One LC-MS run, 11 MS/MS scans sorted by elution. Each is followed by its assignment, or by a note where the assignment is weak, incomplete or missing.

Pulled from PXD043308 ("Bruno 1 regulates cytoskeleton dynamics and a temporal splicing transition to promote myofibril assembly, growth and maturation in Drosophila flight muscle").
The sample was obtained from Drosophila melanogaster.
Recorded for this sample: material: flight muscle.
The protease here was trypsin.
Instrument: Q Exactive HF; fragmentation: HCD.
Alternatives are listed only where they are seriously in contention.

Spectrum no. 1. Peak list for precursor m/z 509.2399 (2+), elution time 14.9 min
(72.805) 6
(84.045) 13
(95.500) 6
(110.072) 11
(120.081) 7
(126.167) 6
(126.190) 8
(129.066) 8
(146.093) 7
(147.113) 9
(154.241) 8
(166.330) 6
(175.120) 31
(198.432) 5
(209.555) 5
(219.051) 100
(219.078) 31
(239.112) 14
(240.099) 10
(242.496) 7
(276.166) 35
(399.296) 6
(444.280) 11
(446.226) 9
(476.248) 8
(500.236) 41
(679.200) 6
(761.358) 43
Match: QQNGNAETR 0.85
Modifications: none
Protein's organism: Drosophila melanogaster
Ions assigned:
mz,ion
175.120,y1
276.166,y2
476.248,y4
761.358,y7
239.112,b2-H2O
240.099,b2-NH3
500.236,prec-H2O++
84.045,imm. E-H2O

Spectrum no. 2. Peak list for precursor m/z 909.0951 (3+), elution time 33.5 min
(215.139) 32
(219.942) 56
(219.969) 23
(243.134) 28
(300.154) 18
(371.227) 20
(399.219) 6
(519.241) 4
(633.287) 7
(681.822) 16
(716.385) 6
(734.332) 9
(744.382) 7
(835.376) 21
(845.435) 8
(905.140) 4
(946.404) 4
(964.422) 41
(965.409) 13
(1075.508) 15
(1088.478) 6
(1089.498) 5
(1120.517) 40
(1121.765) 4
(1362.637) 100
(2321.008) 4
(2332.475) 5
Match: no confident match

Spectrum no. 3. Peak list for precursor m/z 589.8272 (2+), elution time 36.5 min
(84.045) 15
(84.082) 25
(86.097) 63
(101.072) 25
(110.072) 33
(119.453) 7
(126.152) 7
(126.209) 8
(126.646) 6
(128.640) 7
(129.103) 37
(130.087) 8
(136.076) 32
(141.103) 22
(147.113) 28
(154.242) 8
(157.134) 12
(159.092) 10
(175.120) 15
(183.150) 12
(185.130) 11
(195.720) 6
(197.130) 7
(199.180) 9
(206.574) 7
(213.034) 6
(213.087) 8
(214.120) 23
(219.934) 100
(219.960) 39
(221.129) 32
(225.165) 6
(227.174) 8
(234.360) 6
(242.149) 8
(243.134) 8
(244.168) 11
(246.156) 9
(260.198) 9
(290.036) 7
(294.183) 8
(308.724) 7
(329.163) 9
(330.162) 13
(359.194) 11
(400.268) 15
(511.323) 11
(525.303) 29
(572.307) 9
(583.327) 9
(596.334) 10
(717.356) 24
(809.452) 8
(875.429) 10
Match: unknown

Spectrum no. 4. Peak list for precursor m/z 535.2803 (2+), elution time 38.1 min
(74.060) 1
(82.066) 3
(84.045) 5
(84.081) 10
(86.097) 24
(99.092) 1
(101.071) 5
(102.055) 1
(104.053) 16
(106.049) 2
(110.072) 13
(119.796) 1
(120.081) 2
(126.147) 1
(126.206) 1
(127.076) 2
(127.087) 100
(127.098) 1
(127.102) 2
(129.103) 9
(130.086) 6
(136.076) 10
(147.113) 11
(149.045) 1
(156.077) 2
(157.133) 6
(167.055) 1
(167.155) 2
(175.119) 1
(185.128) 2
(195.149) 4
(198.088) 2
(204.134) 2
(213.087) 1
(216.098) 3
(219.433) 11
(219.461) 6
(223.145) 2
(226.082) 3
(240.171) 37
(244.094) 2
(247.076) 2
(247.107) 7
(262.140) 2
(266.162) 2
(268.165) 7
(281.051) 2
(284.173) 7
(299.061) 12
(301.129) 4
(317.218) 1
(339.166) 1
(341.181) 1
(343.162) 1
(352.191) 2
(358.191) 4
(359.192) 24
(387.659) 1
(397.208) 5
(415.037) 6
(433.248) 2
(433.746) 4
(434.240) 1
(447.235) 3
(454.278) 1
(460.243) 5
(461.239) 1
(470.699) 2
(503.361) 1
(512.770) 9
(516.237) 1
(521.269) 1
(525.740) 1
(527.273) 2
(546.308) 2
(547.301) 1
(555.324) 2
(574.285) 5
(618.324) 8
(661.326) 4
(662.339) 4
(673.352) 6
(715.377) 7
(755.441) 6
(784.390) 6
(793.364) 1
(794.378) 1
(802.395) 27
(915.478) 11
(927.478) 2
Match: no peptide assigned

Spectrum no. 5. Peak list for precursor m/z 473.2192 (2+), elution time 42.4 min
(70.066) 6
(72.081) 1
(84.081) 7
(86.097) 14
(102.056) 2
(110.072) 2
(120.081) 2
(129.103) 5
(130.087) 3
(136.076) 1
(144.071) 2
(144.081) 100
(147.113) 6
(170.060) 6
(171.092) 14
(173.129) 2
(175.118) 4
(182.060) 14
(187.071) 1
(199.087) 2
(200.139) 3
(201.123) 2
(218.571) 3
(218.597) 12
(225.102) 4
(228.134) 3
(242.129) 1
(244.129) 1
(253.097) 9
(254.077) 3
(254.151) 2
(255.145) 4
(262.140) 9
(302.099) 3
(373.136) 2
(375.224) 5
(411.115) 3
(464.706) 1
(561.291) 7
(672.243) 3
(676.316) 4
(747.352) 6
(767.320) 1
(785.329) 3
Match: not identified

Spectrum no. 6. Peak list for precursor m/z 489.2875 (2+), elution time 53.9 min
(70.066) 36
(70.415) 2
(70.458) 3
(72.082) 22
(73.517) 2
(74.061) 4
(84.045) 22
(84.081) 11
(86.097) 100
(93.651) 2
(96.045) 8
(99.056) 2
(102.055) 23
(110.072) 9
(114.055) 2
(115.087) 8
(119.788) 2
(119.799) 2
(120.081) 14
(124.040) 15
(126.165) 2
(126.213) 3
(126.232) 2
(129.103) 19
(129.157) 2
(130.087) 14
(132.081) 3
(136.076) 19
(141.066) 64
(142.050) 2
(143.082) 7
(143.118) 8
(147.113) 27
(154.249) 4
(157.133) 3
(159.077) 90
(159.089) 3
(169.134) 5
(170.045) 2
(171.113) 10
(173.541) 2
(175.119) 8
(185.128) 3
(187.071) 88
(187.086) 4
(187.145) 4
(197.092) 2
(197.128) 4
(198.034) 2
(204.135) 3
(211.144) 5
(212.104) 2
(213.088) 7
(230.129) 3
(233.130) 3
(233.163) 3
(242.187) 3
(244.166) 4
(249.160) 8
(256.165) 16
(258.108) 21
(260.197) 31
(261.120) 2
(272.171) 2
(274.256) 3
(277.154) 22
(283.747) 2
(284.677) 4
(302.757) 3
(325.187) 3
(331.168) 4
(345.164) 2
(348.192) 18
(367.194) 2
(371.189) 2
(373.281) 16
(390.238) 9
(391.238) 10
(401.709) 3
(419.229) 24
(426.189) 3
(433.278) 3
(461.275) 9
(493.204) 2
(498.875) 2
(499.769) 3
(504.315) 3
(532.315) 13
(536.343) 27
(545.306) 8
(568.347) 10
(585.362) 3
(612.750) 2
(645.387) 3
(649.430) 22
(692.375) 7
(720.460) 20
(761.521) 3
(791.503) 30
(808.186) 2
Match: unassigned

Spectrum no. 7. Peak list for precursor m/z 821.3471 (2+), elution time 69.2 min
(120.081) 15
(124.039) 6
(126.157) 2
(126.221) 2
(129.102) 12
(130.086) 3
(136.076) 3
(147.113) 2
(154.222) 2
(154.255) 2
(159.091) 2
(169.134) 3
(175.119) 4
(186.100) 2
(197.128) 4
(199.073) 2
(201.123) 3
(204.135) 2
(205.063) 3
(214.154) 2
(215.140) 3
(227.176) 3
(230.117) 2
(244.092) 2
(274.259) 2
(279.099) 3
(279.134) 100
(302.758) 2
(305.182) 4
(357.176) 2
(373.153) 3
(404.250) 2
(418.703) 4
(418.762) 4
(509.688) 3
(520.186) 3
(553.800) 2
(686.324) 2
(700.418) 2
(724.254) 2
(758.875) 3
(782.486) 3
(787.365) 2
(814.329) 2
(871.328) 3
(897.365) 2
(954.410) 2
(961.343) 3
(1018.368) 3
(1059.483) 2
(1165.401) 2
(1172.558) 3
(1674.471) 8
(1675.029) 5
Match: no reliable match

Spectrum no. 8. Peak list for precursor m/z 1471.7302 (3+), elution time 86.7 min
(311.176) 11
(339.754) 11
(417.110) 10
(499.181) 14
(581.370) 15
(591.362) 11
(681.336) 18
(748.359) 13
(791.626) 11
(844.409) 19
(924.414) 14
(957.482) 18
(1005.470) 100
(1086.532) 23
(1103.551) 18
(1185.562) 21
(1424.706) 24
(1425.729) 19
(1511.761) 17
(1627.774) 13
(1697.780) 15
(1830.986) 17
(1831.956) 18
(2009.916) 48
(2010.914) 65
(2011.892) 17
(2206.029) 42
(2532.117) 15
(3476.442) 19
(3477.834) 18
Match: unassigned

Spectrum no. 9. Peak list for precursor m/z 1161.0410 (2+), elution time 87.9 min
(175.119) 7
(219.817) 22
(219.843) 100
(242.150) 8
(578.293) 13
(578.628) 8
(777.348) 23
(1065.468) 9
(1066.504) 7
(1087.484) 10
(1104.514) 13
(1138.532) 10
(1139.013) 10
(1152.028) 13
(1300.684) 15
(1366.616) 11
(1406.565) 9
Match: no reliable match

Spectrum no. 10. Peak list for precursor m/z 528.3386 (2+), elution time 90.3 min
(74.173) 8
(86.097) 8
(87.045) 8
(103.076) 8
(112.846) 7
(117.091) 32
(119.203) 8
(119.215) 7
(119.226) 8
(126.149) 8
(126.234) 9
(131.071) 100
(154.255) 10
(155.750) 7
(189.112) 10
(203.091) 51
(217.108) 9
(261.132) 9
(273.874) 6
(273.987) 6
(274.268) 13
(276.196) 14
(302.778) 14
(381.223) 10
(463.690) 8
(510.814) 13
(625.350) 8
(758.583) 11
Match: unknown

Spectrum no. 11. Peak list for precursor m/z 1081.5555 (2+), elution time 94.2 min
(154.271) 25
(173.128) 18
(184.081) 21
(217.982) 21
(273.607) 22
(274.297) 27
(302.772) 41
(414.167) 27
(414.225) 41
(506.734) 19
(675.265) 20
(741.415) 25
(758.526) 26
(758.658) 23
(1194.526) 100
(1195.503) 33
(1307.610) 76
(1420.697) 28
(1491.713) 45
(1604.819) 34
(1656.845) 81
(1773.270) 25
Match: not identified